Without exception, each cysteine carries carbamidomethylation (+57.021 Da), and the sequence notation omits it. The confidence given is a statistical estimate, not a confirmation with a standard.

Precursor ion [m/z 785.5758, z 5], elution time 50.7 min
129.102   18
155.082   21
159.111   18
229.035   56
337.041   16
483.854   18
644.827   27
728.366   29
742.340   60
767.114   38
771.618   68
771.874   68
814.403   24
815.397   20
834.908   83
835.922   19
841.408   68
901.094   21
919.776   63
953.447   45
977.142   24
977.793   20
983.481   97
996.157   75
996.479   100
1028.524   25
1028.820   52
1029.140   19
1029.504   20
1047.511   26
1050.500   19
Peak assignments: 644.827 (y11 2+) | 834.908 (y15 2+) | 983.481 (y18 2+) | 1047.511 (y19 2+) | 814.403 (y22 3+) | 919.776 (y26 3+) | 953.447 (y27 3+) | 977.142 (y28 3+) | 996.157 (y29 3+) | 742.340 (b7) | 841.408 (b8) | 155.082 (int PG)
Proposed sequence: [Acetyl]-ADANKAEVPGATGGDSPHLQPAEPPGEPRREPHPAEAE (strong)
Mods: acetylation on the N-terminus
Precursor error: -1.1 ppm
Taxon: Homo sapiens
Precursor neutral mass: 3922.843 Da
Order not fixed by the main ion series: A1-E7, G13-S16, P17-L19, P21-E23, P24-E27, P28-E38

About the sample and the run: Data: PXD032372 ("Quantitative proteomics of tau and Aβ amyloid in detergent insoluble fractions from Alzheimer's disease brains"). Taxon: Homo sapiens. enzyme=Lys-N. Fragmentation by HCD; spectra measured on Orbitrap Eclipse.